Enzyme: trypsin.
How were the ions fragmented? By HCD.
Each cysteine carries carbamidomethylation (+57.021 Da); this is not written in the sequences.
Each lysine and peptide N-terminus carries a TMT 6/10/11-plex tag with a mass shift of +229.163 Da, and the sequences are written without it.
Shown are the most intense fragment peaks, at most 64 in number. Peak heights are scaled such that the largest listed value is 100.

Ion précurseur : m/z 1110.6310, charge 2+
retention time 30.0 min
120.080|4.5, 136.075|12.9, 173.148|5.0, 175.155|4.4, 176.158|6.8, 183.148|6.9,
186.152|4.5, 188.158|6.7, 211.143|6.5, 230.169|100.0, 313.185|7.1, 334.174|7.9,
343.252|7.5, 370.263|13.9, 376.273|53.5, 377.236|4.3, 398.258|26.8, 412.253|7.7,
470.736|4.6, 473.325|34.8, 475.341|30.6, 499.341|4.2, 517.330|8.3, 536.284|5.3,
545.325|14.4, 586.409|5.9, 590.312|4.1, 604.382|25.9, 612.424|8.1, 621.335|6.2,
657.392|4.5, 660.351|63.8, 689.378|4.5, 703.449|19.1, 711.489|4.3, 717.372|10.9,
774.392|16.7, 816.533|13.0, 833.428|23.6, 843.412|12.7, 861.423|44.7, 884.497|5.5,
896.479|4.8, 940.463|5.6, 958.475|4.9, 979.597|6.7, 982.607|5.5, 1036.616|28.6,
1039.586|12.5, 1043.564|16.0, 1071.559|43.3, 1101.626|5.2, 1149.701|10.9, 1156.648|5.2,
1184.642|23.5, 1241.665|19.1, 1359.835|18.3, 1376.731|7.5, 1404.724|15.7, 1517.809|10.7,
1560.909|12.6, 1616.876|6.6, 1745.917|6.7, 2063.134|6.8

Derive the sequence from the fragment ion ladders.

A precursor at m/z 1110.6310 with charge 2+ means a neutral mass of 2219.247 Da.

Beginning at water plus a proton (19.018), read the y ions from the C-terminus:
y1 376.273: +357.255 = K(+229.16)
y2 475.341: +99.068 = V
y3 604.382: +129.041 = E
y4 703.449: +99.067 = V
y5 816.533: +113.084 = L/I
y6 979.597: +163.064 = Y
y7 1036.616: +57.019 = G
y8 1149.701: +113.085 = L/I
y10 1359.835: +210.134 = perhaps L/I + P (order unknown)
y 1560.909: +201.074 = perhaps N + S (order unknown)
Remaining mass between the last y ion and MH+: 659.35 = an unassigned stretch

The b-ion series, read from the N-terminus, with a start of 1.007 (one proton):
b2 398.258: +397.251 = perhaps A + P, after taking off the terminal +229.16 (order unknown)
b3 545.325: +147.067 = F
b4 660.351: +115.026 = D
b5 717.372: +57.021 = G
b6 774.392: +57.020 = G
b7 861.423: +87.031 = S
b8 958.475: +97.052 = P
b9 1071.559: +113.084 = L/I
b10 1184.642: +113.083 = L/I
b11 1241.665: +57.023 = G
b12 1404.724: +163.059 = Y
b13 1517.809: +113.085 = L/I
b14 1616.876: +99.067 = V
b15 1745.917: +129.041 = E
Difference between MH+ less water and the last b ion: 456.33 = perhaps K(+229.16) + V (order unknown)

These steps get as far as {397.251}FDGGSPLLGYLVEVK, leaving the gaps open. I and L are not distinguished.

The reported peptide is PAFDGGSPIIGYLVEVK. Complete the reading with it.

Gap 397.251 -> [+229.1629]-PA (397.253)
The whole peptide comes to 2219.261 Da, against 2219.247 measured.

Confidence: 99%
Explained peaks: 120.080: immonium F; 136.075: immonium Y; 183.148: int(PI-CO); 211.143: int(PI); 230.169: cleaved tag; 334.174: int(IGY); 370.263: a2; 376.273: y1; 398.258: b2; 475.341: y2; 517.330: a3; 545.325: b3; 604.382: y3; 657.392: int(PIIGYL); 660.351: b4; 689.378: a5; 703.449: y4; 717.372: b5; 774.392: b6; 816.533: y5; 833.428: a7; 843.412: b7-H2O; 861.423: b7; 940.463: b8-H2O; 958.475: b8; 979.597: y6; 1036.616: y7; 1043.564: a9; 1071.559: b9; 1101.626: parent-H2O++; 1149.701: y8; 1156.648: a10; 1184.642: b10; 1241.665: b11; 1359.835: y10; 1376.731: a12; 1404.724: b12; 1517.809: b13; 1560.909: y13; 1616.876: b14; 1745.917: b15